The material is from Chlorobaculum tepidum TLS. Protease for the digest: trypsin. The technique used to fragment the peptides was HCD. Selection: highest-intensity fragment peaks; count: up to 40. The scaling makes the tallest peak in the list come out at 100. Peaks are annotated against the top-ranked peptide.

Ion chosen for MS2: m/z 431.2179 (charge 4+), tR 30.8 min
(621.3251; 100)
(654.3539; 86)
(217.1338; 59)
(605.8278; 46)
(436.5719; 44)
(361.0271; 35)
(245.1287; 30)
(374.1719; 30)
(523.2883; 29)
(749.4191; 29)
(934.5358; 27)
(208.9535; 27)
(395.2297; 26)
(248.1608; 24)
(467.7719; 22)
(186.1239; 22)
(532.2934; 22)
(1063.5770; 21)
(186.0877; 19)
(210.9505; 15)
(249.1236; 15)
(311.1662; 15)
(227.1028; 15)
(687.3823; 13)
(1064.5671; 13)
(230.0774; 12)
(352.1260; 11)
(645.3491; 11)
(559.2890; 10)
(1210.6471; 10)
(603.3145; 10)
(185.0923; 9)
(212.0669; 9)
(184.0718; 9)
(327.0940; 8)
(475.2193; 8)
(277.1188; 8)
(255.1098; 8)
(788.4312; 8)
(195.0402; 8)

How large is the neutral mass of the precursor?
1720.842 Da, from (m/z − 1.00728) × 4.

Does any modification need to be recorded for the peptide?
No reportable modification.

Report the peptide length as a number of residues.
16 residues in total.

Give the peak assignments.
248.1608 (y2 +TK) | 395.2297 (y3 +F) | 621.3251 (y5 +PE) | 311.1662 (y5(2+)) | 749.4191 (y6 +K) | 934.5358 (y8 +GK) | 467.7719 (y8(2+)) | 1063.5770 (y9 +E) | 532.2934 (y9(2+)) | 1210.6471 (y10 +F) | 605.8278 (y10(2+)) | 654.3539 (y11(2+) +P) | 436.5719 (y11(3+)) | 186.0877 (b2 +AN) | 603.3145 (y5-18) | 523.2883 (y9-18(2+)) | 645.3491 (y11-18(2+)) | 186.1239 (internal GK) | 217.1338 (internal PF-28) | 227.1028 (internal PE) | 230.0774 (internal GGD) | 245.1287 (internal PF) | 249.1236 (internal FT) | 277.1188 (internal FE) | 374.1719 (internal PFE) | 475.2193 (internal PEFT) | 559.2890 (internal PFEGK) | 687.3823 (internal PFEGKK)

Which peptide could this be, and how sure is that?
1) ANGGDPFEGKKPEFTK	99%

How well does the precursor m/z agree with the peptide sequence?
Theoretical m/z 431.2178; mass error +0.3 ppm.

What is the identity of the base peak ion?
The peak at m/z 621.3251 comes from y5, that is, the last 5 residues (PEFTK), charge 1+.